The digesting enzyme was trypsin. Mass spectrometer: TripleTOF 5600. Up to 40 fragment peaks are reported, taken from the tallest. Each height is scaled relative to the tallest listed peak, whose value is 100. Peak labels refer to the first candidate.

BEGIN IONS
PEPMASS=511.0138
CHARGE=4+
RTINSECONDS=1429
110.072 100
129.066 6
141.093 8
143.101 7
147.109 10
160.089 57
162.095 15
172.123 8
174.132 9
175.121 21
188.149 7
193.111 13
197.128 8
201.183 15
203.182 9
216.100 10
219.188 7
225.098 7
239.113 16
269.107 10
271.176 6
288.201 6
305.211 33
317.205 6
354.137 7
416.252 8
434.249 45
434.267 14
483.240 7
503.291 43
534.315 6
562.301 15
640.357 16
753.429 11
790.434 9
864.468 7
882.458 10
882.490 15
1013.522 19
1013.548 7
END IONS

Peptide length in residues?
Residues: 14.

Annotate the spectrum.
imm(H) at 110.072; y1 at 175.121; internal SQ at 216.100; internal HS at 225.098; internal TH at 239.113; internal HM at 269.107; y2-17 at 271.176; y2 at 288.201; intact tag at 305.211; b1 at 434.249; y4 at 503.291; a2 at 534.315; y5 at 640.357; y6 at 753.429; b4 at 790.434; y7-18 at 864.468; y7 at 882.490; y8 at 1013.522

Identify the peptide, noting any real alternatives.
[iTRAQ8plex]-EQLDTHMELHSQLR, confident, 99%